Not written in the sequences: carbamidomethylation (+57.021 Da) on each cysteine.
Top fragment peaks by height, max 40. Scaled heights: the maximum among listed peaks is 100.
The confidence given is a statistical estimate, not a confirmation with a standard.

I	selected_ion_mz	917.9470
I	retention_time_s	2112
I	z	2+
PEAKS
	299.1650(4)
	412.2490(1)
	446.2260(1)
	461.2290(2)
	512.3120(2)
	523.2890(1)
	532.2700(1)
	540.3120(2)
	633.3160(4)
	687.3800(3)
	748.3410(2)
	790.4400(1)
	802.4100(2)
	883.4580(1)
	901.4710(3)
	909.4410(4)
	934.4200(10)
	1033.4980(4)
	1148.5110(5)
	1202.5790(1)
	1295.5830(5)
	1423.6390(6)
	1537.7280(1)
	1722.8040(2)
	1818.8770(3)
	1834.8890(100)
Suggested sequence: LGQIQFDVWDTAGQEK (prob. 0.99)
Molecular formula: C82H123N21O27; Calculated mass: 1833.8897 Da; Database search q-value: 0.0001; Protein match: GTP-binding nuclear protein (PDIGIT_LOCUS12850, A0A9W4URA1); Neutral mass: 1833.879 Da; Termini: one end was not made by the enzyme
What each peak is: 461.2290 [y_4], 532.2700 [y_5 +A], 633.3160 [y_6 +T], 748.3410 [y_7 +D], 934.4200 [y_8 +W], 1033.4980 [y_9 +V], 1148.5110 [y_10 +D], 1295.5830 [y_11 +F], 1423.6390 [y_12 +Q], 299.1650 [b_3 +LGQ], 412.2490 [b_4 +I], 540.3120 [b_5 +Q], 687.3800 [b_6 +F], 802.4100 [b_7 +D], 901.4710 [b_8 +V], 1202.5790 [b_10 +WD], 523.2890 [b_5-NH3], 883.4580 [b_8-H2O], 512.3120 [a_5], 909.4410 [precursor-NH3^2+], 1834.8890 [precursor]

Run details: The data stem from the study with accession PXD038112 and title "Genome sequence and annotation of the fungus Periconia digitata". The specimen is from Periconia digitata. Conditions of this sample: strain: Y3 (CNCM I-4278); material: mycelium. The digest was prepared with trypsin. The experiment used timsTOF Pro as its mass spectrometer.